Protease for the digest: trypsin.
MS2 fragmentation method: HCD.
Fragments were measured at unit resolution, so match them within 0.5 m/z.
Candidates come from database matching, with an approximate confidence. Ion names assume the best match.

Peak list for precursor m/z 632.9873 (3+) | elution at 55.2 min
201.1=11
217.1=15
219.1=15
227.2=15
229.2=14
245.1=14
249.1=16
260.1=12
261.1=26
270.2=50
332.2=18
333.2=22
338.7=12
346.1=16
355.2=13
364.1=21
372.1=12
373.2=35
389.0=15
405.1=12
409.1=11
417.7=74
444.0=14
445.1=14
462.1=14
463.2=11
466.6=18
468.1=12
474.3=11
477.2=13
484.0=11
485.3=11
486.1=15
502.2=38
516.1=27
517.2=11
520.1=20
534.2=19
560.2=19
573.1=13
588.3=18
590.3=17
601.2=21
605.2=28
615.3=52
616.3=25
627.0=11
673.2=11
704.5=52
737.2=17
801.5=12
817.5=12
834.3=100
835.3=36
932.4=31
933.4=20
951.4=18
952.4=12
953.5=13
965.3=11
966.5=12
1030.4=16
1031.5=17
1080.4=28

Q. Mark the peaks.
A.
- 333.2: y2
- 462.1: y3
- 590.3: y4
- 737.2: y5
- 834.3: y6
- 417.7: y6 2+
- 965.3: y7
- 1080.4: y8
- 260.1: b2
- 373.2: b3
- 704.5: b6
- 409.1: b7 2+
- 932.4: b8
- 466.6: b8 2+
- 355.2: b3-H2O
- 627.0: prec-H2O 3+
- 835.3: y6 iso1
- 933.4: b8 iso1

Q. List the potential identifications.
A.
#1 MKLPAYIDMPFQEWK (0.99)

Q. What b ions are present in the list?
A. b2, b3, b6, b7 and b8.

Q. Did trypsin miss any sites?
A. The enzyme failed to cut after K2, giving a count of 1.